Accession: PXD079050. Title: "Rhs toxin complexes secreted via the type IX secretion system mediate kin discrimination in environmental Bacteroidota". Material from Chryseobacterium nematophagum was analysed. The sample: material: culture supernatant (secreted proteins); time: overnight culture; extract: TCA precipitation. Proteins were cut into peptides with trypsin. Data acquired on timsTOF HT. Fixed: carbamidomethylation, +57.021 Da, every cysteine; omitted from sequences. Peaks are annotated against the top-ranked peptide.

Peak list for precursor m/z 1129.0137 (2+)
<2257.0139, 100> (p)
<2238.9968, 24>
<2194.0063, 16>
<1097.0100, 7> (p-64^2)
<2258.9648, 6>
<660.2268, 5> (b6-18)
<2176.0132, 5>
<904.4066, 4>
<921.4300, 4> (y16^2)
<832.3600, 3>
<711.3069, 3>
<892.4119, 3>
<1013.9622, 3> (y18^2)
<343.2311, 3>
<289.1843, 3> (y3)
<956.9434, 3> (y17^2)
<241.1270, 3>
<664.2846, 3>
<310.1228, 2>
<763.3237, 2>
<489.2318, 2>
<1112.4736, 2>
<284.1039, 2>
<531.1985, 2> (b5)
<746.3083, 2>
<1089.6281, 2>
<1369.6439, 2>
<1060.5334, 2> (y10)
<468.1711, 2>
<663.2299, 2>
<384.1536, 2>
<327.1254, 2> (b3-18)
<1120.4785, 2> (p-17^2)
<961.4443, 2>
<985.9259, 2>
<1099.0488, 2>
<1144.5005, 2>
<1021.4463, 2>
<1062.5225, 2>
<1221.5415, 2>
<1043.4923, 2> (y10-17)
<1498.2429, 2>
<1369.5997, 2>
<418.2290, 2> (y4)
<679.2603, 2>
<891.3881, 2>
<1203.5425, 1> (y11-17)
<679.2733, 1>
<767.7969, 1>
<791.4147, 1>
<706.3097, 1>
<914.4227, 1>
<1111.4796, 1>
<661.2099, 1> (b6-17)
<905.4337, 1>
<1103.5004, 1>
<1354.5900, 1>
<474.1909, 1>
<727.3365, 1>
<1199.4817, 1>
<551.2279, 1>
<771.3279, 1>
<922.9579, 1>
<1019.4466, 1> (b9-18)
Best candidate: ETNADM[+15.9949]IVFCGVHFMAEAAK
Conf.: 90%
Competing matches: none close
Monoisotopic mass: 2256.0013 Da; Precursor mass error: +5.1 ppm; Matched intensity: 51%; Backbone bonds with an ion: 7 of 19; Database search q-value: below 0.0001; Protein match: Quinolinate synthase (nadA, A0A3M7L5C0); Protein's organism: Chryseobacterium nematophagum; Observed mass: 2256.013 Da